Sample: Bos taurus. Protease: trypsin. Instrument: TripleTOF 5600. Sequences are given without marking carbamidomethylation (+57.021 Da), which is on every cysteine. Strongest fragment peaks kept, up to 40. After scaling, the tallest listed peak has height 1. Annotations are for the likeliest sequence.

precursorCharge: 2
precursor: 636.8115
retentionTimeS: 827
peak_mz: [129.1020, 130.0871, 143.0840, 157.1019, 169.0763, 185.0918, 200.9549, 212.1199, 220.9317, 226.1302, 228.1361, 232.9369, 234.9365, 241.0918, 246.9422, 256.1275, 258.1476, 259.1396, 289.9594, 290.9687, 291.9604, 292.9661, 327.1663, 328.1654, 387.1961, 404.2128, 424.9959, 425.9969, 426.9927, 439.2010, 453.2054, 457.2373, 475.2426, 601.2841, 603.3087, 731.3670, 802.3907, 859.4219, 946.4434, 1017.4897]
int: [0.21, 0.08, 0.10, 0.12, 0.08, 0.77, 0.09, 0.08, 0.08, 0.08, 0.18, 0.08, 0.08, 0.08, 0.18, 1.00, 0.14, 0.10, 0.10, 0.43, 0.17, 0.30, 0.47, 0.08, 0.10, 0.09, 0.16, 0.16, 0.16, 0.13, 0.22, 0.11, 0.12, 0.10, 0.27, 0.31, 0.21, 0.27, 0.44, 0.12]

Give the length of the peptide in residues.
Residues: 15.

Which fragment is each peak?
y1-H2O 129.1020, y1-NH3 130.0871, b2 185.0918, a3 228.1361, b3 256.1275, y2-H2O 258.1476, b4 327.1663, y3 404.2128, b6-H2O 453.2054, y4-H2O 457.2373, y4 475.2426, y6 603.3087, y8 731.3670, y9 802.3907, y10 859.4219, y11 946.4434, y12 1017.4897

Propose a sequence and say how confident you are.
[+42.0106]-AAAASGAGAGAAQEK
Posterior probability: 0.99
Lower-ranked matches: none close

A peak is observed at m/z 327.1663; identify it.
m/z 327.1663 is b4: the first 4 residues (AAAA), charge 1+.

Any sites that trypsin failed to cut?
Zero.